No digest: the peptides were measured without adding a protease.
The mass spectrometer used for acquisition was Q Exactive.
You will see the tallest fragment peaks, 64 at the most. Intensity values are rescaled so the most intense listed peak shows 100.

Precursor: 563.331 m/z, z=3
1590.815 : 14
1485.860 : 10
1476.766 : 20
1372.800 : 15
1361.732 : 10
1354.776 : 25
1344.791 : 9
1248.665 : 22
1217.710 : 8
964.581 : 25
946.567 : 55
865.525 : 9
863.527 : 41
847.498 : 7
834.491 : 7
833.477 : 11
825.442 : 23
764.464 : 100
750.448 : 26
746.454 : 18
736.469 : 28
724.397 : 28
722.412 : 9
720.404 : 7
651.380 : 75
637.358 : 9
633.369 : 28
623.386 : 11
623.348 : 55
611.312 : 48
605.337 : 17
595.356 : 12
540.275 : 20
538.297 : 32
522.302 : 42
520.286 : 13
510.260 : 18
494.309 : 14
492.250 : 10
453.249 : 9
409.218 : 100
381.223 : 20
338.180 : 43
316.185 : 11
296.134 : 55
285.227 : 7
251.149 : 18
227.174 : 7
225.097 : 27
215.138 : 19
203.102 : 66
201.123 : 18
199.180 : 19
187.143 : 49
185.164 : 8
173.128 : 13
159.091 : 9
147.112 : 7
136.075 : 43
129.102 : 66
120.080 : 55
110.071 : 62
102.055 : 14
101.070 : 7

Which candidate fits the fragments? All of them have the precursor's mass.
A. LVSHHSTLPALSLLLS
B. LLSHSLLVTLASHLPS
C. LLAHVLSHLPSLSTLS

Answer B: LLSHSLLVTLASHLPS. A count of matched b and y ions gives 0 for A, 14 for B and 1 for C.

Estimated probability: 0.99
What each peak is:
110.071,imm(H)
173.128,int(LS-CO)
187.143,int(TL-CO)
199.180,a2
201.123,int(LS)
203.102,y2
215.138,int(TL)
225.097,int(SH)
227.174,b2
251.149,int(HL)
296.134,int(ASH)
316.185,y3
338.180,int(LSH)
409.218,int(LASH)
520.286,b5-H2O
538.297,b5
540.275,y5
611.312,y6
623.386,a6
633.369,b6-H2O
651.380,b6
724.397,y7
736.469,a7
746.454,b7-H2O
764.464,b7
825.442,y8
863.527,b8
946.567,b9-H2O
964.581,b9
1217.710,b12-H2O
1344.791,a13
1354.776,b13-H2O
1372.800,b13
1485.860,b14